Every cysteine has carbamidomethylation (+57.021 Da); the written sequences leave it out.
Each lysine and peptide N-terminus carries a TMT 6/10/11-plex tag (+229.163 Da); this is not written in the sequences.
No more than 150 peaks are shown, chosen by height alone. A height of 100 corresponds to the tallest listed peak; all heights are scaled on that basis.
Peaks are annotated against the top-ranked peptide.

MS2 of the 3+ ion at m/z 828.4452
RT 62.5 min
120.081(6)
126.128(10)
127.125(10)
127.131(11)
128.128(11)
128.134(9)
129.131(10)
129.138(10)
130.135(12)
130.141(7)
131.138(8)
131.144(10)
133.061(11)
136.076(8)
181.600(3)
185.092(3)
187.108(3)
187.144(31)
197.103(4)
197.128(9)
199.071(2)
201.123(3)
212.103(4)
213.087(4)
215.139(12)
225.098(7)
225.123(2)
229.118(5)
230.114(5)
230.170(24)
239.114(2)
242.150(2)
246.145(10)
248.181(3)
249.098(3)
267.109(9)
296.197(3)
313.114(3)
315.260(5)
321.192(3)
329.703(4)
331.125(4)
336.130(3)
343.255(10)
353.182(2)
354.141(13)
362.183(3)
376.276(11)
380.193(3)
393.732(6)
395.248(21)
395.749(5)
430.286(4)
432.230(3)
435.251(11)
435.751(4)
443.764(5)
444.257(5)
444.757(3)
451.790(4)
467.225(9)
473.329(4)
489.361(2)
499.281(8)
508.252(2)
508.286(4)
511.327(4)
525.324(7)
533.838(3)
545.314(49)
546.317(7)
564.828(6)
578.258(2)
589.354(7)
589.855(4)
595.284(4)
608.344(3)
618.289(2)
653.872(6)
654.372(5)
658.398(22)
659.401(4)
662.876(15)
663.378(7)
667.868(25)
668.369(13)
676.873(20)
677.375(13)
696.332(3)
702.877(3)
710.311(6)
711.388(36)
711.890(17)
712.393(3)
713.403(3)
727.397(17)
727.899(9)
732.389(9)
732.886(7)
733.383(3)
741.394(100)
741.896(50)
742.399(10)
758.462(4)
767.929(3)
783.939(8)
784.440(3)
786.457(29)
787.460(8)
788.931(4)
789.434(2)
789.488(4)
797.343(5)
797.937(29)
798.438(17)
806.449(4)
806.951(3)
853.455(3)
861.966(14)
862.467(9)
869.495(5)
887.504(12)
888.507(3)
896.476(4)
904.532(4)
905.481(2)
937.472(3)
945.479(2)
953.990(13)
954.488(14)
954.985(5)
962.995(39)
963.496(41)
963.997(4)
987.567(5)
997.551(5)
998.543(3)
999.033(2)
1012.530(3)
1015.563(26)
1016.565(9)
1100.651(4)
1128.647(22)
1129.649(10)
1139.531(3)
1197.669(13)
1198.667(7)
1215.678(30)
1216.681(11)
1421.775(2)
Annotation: 133.061 y1 +N, 246.145 y2 +I, 343.255 b1 +L, 430.286 b2 +S, 545.314 b3 +D, 658.398 b4 +L, 786.457 b5 +Q, 887.504 b6 +T, 1015.563 b7 +Q, 1128.647 b8 +L, 1215.678 b9 +S, 676.873 b10^2+ +H, 741.394 b11^2+ +E, 797.937 b12^2+ +I, 861.966 b13^2+ +Q, 905.481 b14^2+ +S, 962.995 b15^2+ +D, 1012.530 b16^2+ +V, 229.118 y2-NH3, 869.495 b6-H2O, 997.551 b7-H2O, 1197.669 b9-H2O, 667.868 b10-H2O^2+, 732.389 b11-H2O^2+, 788.931 b12-H2O^2+, 853.455 b13-NH3^2+, 896.476 b14-H2O^2+, 953.990 b15-H2O^2+, 315.260 a1, 758.462 a5, 987.567 a7, 1100.651 a8, 187.144 int LT-CO, 197.103 int SH-CO, 197.128 int LT-H2O, 201.123 int LS, 212.103 int QT-H2O, 215.139 int LT, 225.098 int SH, 230.114 int QT, 239.114 int HE-CO, 242.150 int LQ, 249.098 int HE-H2O, 267.109 int HE, 313.114 int QSD-H2O, 331.125 int QSD, 336.130 int SHE-H2O, 354.141 int SHE, 362.183 int HEI-H2O, 380.193 int HEI, 467.225 int LSHE, 508.252 int HEIQ, 230.170 intact tag, 126.128 reporter, 127.125 reporter, 127.131 reporter, 128.128 reporter, 128.134 reporter, 129.131 reporter, 129.138 reporter, 130.135 reporter, 130.141 reporter, 131.138 reporter, 131.144 reporter, 546.317 b3 iso1, 659.401 b4 iso1, 668.369 b10-H2O^2+ iso1, 677.375 b10^2+ iso1, 732.886 b11-H2O^2+ iso1, 733.383 b11-H2O^2+ iso2, 741.896 b11^2+ iso1, 742.399 b11^2+ iso2, 787.460 b5 iso1, 789.434 b12-H2O^2+ iso1, 798.438 b12^2+ iso1, 862.467 b13^2+ iso1, 888.507 b6 iso1, 954.488 b15-H2O^2+ iso1, 954.985 b15-H2O^2+ iso2, 963.496 b15^2+ iso1, 963.997 b15^2+ iso2, 1016.565 b7 iso1, 1129.649 b8 iso1, 1198.667 b9-H2O iso1, 1216.681 b9 iso1
Proposed sequence: LSDLQTQLSHEIQSDVLTIN
Reliability: firm
Lower-ranked matches: none
Modifications: only the fixed ones | Formula: C104[13C]4H180N27[15N]O38 | Calculated mass: 2482.3118 Da | Error: +0.8 ppm | Matched intensity: 74% | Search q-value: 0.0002 | Protein's organism: Rattus norvegicus | Neutral mass: 2482.314 Da

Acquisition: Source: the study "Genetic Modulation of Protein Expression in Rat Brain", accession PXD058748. The sample under study is from Rattus norvegicus. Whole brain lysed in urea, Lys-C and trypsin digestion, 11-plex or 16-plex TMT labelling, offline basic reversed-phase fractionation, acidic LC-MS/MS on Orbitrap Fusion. Sample conditions: material: whole brain. The protease used was trypsin. Acquired on Orbitrap Fusion with HCD.